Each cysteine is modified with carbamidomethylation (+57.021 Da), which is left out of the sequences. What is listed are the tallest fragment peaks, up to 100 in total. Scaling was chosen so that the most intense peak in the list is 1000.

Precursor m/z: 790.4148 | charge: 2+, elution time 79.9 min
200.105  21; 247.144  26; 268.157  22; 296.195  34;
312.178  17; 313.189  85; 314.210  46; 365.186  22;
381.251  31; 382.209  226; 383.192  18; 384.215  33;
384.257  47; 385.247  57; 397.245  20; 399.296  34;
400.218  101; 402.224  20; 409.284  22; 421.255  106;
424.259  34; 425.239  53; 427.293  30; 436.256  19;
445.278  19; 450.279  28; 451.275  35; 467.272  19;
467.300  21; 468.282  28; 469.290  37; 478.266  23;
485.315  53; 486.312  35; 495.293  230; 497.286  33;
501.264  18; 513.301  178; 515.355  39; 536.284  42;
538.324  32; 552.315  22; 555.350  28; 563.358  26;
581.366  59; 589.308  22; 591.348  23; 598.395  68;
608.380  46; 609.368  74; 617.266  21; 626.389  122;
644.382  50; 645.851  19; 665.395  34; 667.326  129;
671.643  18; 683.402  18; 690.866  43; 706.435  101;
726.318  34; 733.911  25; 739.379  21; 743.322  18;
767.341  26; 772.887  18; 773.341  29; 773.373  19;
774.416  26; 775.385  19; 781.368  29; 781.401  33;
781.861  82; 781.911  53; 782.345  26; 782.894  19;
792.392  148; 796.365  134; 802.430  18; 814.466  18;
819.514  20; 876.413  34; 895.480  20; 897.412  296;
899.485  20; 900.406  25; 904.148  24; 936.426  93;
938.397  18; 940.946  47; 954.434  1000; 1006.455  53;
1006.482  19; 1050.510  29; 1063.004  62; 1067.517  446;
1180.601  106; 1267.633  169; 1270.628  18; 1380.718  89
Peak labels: none made
Rank 1: unassigned

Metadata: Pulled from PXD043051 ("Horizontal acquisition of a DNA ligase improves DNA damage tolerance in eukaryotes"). The origin of the sample is Adineta vaga. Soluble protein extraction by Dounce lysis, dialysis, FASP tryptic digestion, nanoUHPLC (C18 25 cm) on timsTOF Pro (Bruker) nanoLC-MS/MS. Experimental condition: material: whole animal soluble protein extract. Digested with trypsin. The mass spectrometer used for acquisition was timsTOF Pro.